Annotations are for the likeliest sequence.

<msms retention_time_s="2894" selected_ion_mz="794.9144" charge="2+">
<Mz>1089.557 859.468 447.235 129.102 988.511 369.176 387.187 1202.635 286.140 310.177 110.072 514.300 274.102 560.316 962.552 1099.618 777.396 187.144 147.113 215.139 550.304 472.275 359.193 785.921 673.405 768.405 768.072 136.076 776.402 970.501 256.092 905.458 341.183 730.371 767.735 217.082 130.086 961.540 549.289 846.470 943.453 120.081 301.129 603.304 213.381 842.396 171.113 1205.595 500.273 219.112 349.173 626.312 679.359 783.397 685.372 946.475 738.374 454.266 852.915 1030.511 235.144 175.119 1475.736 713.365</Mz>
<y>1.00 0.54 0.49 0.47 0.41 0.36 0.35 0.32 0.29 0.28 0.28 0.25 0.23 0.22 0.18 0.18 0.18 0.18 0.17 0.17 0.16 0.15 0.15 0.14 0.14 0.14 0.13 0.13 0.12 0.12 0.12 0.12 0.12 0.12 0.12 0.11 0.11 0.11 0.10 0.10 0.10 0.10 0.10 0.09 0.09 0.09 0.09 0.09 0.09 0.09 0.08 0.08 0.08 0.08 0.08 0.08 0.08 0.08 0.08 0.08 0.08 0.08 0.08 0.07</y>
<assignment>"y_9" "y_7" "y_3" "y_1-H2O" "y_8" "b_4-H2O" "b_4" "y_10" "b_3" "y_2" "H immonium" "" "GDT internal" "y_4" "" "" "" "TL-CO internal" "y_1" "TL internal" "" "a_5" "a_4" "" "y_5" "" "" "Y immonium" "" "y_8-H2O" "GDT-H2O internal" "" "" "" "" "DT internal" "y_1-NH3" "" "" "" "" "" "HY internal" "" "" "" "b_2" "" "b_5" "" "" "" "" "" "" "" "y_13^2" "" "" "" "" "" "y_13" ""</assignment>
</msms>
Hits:
1) IGDTLTEGEILHYK [99%]
Modifications: none
Chemical formula: C71H113N17O24
Calculated mass: 1587.8144 Da
Error: -0.1 ppm
Intensity explained: 65%
Source protein: Peptide chain release factor 3 (prfC, A0ABU7IX62)
Position in protein: 372-385
Measured neutral mass: 1587.814 Da

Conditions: Sample: Maribacter sp. MAR_2009_72. The sample: strain: MAR_2009_72 (DSM 29384); material: cells; medium: HaHa_100V with 0.3 g/L casamino acids; treatment: galactose; dose: 2 g/L; time: harvest at OD600 0.25. Digestion protease: trypsin. Data were collected with HCD fragmentation on Q Exactive HF.